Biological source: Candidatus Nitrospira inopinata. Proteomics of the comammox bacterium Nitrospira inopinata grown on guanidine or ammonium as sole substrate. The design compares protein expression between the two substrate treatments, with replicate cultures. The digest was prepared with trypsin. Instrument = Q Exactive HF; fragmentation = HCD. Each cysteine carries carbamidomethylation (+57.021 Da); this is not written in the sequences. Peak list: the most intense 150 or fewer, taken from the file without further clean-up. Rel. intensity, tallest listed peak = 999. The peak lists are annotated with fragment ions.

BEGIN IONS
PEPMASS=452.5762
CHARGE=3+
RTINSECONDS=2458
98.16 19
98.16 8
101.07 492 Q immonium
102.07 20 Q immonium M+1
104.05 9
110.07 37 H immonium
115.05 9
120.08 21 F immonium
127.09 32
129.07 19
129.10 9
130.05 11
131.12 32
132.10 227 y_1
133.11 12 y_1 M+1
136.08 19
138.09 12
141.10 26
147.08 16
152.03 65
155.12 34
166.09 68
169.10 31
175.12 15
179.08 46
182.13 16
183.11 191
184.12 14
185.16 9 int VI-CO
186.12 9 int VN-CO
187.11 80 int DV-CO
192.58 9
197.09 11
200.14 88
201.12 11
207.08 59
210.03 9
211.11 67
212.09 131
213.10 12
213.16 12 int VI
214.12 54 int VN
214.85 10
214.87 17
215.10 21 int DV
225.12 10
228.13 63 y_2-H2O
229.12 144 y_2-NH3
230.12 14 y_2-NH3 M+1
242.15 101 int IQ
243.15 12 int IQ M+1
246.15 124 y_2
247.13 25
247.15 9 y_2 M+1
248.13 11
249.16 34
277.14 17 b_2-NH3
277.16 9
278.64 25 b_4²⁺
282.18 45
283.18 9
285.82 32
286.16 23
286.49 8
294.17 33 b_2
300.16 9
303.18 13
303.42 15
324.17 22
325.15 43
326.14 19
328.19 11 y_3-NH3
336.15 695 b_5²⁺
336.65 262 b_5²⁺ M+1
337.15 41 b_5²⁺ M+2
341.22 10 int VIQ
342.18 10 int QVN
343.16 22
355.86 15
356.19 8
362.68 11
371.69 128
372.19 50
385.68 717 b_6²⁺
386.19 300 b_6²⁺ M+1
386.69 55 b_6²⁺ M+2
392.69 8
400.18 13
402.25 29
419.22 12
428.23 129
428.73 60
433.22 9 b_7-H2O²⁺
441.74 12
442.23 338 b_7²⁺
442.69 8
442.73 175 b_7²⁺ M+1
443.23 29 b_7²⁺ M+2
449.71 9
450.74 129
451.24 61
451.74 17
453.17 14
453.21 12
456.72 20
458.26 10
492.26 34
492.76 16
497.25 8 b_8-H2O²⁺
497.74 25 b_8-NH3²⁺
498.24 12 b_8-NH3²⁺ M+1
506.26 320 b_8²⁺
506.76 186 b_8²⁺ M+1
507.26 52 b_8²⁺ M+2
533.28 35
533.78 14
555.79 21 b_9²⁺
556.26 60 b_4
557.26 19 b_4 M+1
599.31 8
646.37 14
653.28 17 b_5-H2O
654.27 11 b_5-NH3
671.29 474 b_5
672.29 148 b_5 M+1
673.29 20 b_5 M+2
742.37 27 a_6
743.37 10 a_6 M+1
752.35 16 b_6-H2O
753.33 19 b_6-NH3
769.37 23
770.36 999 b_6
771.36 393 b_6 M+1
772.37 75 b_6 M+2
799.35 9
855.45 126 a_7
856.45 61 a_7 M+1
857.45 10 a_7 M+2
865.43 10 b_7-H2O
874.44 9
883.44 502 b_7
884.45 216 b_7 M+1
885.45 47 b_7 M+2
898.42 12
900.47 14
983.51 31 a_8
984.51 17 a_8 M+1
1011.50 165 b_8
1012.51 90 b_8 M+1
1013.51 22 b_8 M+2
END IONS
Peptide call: HRFDDVIQVNL [99%]
Calculated monoisotopic mass: 1354.6993 Da; Mass error: +5.5 ppm; Organism: Candidatus Nitrospira; Residues the ladder does not order: H1-R2, F3-D4